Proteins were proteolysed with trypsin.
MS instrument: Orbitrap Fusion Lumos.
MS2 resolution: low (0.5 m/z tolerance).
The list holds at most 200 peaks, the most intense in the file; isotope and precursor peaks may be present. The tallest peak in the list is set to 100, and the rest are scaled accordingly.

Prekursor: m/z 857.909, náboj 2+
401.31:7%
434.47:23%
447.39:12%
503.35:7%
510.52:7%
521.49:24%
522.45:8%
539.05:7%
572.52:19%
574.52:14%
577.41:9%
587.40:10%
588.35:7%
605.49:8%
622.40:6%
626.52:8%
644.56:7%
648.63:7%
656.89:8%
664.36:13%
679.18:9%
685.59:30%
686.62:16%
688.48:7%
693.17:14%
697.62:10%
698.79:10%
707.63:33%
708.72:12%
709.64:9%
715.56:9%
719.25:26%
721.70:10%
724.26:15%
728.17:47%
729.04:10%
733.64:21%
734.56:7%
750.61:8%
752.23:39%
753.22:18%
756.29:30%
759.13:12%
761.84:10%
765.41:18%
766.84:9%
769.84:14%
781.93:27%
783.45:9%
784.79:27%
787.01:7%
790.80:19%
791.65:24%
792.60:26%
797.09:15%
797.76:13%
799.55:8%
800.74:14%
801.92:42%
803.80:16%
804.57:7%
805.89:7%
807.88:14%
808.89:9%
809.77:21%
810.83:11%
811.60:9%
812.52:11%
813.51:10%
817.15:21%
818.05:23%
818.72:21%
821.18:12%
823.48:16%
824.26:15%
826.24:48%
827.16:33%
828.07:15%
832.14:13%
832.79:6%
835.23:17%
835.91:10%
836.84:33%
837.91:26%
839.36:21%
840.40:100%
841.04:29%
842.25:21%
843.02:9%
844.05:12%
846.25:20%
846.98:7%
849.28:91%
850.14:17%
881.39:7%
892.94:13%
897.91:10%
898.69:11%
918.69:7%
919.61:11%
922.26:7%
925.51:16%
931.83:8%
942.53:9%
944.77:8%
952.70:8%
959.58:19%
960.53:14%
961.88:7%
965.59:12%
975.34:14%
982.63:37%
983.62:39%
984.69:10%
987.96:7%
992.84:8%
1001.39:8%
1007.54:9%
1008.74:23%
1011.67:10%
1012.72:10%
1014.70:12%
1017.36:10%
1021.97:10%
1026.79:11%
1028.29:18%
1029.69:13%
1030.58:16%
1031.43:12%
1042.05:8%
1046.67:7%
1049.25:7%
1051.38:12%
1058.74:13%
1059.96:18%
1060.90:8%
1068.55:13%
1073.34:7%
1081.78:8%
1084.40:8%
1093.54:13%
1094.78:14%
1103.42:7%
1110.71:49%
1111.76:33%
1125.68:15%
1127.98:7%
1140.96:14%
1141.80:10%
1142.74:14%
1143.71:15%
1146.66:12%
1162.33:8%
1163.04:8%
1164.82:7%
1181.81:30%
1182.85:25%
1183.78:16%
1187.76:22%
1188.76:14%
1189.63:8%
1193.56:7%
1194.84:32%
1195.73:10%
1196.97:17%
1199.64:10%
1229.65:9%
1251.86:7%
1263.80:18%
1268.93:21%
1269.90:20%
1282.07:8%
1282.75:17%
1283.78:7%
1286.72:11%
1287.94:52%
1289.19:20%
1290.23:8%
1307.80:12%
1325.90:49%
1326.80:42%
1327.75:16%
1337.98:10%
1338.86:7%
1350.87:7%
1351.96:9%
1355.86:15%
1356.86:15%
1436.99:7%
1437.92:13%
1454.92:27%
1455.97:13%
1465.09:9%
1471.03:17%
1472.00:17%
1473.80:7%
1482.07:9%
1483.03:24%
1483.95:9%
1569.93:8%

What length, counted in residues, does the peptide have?
Peptide length = 15 residues.

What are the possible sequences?
LFEGSAQQM[Oxidation]WSSLSK
Estimated probability: 99%

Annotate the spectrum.
y4 at 434.47; b4 at 447.39; y5 at 521.49; y5 isotope at 522.45; b6 at 605.49; y6 at 707.63; y6 isotope at 708.72; b7-H2O at 715.56; y13++ at 728.17; b7 at 733.64; b7 isotope at 734.56; p-H2O++ at 849.28; y8 at 982.63; b9 at 1008.74; y9 at 1110.71; y9 isotope at 1111.76; y10-NH3 at 1164.82; y10 at 1181.81; y10 isotope at 1182.85; b10 at 1194.84; b10 isotope at 1195.73; y11-NH3 at 1251.86; b11-H2O at 1263.80; y12 at 1325.90; y12 isotope at 1326.80; b12-H2O at 1350.87; y13 at 1454.92; y13 isotope at 1455.97